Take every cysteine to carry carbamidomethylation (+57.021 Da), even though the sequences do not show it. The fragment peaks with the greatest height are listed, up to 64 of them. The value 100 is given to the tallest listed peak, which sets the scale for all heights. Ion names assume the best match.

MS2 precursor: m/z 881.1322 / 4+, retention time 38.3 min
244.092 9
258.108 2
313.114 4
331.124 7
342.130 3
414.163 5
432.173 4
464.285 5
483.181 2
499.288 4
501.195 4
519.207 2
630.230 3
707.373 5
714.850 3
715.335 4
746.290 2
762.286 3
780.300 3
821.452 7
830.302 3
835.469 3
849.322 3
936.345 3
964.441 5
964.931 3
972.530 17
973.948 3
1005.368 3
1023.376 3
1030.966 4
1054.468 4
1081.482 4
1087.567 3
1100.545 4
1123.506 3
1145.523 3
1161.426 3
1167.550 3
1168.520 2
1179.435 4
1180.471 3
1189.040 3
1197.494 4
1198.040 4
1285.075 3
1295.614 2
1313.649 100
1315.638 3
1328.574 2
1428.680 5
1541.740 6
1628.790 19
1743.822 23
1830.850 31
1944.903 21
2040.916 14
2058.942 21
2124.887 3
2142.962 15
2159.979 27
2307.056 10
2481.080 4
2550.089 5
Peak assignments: 1313.649 y11, 1830.850 y16, 2159.979 y19, 1743.822 y15, 2058.942 y18, 1944.903 y17, 1628.790 y14, 972.530 y8, 2142.962 y19-NH3, 2040.916 y18-H2O, 2307.056 y20, 244.092 b3-H2O, 331.124 b4-H2O, 1541.740 y13, 707.373 y6, 464.285 y4, 964.441 y17-NH3++, 1428.680 y12, 432.173 b5-H2O, 835.469 y7, 714.850 y12++, 1145.523 y20-NH3++, 780.300 b8, 1189.040 y21-NH3++, 1023.376 b11-H2O, 849.322 b9-H2O, 762.286 b8-H2O, 342.130 internal-DPE, 936.345 b10-H2O, 1087.567 y9, 519.207 b6-H2O
First choice: SSSSTSENSSSSSFTNNSDSLDPEDHKNEGFLK
Confidence: high
Chemical formula: C142H217N41O64
Mass error: +0.3 ppm
Cleavages seen: 16 of 32
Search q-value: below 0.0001
Source protein: DnaJ homolog 1, mitochondrial (SMACR_01751, A0A8S9A2X1)
Location: 476-508
Organism: Sordaria macrospora
Measured neutral mass: 3520.500 Da

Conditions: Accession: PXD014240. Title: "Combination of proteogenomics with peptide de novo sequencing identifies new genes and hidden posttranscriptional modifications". Species: Sordaria macrospora. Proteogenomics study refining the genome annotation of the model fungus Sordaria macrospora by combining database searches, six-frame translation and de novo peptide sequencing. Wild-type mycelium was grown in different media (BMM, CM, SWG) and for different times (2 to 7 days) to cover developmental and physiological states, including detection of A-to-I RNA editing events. The sample: strain: R19027 (wild type); genotype: wild type; genome: PRJNA391581; material: mycelium; time: 7 days; medium: BMM liquid medium; method: trypsin digestion, pH 8. Cleaved with trypsin.